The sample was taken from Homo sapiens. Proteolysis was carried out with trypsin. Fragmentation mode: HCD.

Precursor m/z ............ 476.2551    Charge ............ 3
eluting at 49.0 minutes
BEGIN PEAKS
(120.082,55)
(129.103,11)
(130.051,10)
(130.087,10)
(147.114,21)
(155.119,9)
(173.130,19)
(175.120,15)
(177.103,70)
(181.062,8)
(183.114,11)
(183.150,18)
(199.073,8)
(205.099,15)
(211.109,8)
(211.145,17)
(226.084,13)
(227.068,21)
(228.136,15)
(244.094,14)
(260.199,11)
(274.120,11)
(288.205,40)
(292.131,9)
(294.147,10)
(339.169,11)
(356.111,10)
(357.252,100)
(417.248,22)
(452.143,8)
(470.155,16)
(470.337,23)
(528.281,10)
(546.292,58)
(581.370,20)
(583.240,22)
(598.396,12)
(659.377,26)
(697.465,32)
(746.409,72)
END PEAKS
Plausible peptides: {"EDENLEVQIPLK": "confident, 99%"}
Modified residues: none
Formula: C62H103N15O23
Calculated mass: 1425.7351 Da
Matched intensity: 35%
From protein: Protocadherin-20 (PCDH20, Q8N6Y1)
Residues: 922-933
Taxon: Homo sapiens
Neutral mass: 1425.743 Da
Order not fixed by the main ion series: E1-E6
Peaks accounted for:
BEGIN PEAKS
(120.082,55) unknown
(129.103,11) y1-H2O
(130.051,10) unknown
(130.087,10) y1-NH3
(147.114,21) y1
(155.119,9) unknown
(173.130,19) unknown
(175.120,15) unknown
(177.103,70) unknown
(181.062,8) unknown
(183.114,11) unknown
(183.150,18) unknown
(199.073,8) unknown
(205.099,15) unknown
(211.109,8) unknown
(211.145,17) unknown
(226.084,13) unknown
(227.068,21) b2-H2O
(228.136,15) unknown
(244.094,14) unknown
(260.199,11) y2
(274.120,11) unknown
(288.205,40) unknown
(292.131,9) unknown
(294.147,10) unknown
(339.169,11) unknown
(356.111,10) b3-H2O
(357.252,100) y3
(417.248,22) unknown
(452.143,8) unknown
(470.155,16) b4-H2O
(470.337,23) y4
(528.281,10) unknown
(546.292,58) unknown
(581.370,20) y5-NH3
(583.240,22) b5-H2O
(598.396,12) y5
(659.377,26) unknown
(697.465,32) y6
(746.409,72) unknown
END PEAKS